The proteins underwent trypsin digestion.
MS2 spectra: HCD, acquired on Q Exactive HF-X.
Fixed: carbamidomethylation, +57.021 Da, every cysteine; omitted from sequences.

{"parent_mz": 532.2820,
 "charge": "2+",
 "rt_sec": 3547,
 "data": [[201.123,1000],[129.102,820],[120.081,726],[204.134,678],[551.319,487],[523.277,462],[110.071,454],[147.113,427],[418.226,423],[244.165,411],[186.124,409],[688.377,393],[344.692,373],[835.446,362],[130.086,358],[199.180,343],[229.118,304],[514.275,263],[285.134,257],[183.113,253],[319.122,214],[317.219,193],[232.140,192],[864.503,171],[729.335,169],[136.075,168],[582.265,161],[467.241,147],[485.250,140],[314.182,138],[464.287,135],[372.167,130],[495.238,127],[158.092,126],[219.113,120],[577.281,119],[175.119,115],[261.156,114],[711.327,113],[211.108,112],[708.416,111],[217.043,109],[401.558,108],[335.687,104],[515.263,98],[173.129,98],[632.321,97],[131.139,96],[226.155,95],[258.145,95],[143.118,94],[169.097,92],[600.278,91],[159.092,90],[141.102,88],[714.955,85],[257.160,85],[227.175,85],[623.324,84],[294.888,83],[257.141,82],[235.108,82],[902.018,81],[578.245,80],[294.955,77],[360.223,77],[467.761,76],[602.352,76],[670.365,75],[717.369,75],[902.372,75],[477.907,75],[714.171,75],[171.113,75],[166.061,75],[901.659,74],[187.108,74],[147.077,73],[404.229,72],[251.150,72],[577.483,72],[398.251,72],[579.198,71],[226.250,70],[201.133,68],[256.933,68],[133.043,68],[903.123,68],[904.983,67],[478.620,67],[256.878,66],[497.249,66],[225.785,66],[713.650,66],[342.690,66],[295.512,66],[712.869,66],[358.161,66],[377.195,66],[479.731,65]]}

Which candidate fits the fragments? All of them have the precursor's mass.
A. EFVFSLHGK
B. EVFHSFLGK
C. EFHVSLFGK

Option B. b and y ion matches: 5 for A, 12 for B and 6 for C.

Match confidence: 99%
Fragment ions: 147.113 [y1], 204.134 [y2], 317.219 [y3], 464.287 [y4], 551.319 [y5], 688.377 [y6], 344.692 [y6 2+], 835.446 [y7], 418.226 [y7 2+], 467.761 [y8 2+], 229.118 [b2], 600.278 [b5], 129.102 [y1-H2O], 130.086 [y1-NH3], 186.124 [y2-H2O], 187.108 [y2-NH3], 670.365 [y6-H2O], 335.687 [y6-H2O 2+], 211.108 [b2-H2O], 495.238 [b4-H2O], 582.265 [b5-H2O], 729.335 [b6-H2O], 201.123 [a2], 523.277 [p-H2O 2+], 143.118 [LG-CO internal], 171.113 [LG internal], 235.108 [SF internal], 257.141 [FH-CO internal], 285.134 [FH internal], 372.167 [FHS internal], 485.250 [HSFL internal], 110.071 [immonium H], 120.081 [immonium F]